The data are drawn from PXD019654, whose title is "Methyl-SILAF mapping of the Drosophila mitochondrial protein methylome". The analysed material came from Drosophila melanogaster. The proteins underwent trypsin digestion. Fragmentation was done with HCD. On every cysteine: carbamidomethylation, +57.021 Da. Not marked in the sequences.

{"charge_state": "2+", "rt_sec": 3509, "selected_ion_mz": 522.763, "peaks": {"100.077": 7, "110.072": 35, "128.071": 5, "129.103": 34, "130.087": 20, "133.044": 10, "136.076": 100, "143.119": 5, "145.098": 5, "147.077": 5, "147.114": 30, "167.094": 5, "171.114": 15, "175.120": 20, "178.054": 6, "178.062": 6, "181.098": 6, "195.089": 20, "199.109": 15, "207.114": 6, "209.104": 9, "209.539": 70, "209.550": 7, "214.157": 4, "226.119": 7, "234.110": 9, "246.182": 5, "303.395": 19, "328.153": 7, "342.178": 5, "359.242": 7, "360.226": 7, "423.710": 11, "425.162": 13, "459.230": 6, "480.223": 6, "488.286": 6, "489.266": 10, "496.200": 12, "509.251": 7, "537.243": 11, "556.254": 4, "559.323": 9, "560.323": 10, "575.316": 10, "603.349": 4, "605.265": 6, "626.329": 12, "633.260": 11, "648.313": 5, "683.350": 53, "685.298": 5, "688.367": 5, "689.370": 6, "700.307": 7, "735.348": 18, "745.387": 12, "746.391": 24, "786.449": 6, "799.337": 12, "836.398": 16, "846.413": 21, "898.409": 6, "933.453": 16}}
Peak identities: {"y(1)": 147.114, "y(2)": 246.182, "y(3)": 360.226, "y(4)": 489.266, "y(5)": 626.329, "y(6)": 683.350, "y(6)²⁺": 342.178, "y(7)": 846.413, "y(7)²⁺": 423.710, "y(8)²⁺": 459.230, "b(1)": 128.071, "b(2)": 199.109, "b(5)": 556.254, "b(6)": 685.298, "b(7)": 799.337, "b(8)": 898.409, "y(1)-H2O": 129.103, "y(1)-NH3": 130.087, "b(2)-H2O": 181.098, "a(1)": 100.077, "a(2)": 171.114, "int GH-CO": 167.094, "int GH": 195.089, "int HENV": 480.223, "imm. H": 110.072, "imm. Y": 136.076}
Proposed sequence: [Formyl]-VAYGHENVK
Reliability: 0.85
Next best: another sequence or form (0.15)
Molecular formula: C46H69N13O15; Bond coverage: 8 of 8; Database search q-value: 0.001; From protein: Voltage-dependent anion-selective channel (porin, Q94920); Protein positions: 115-123; Stretches of unproven order: none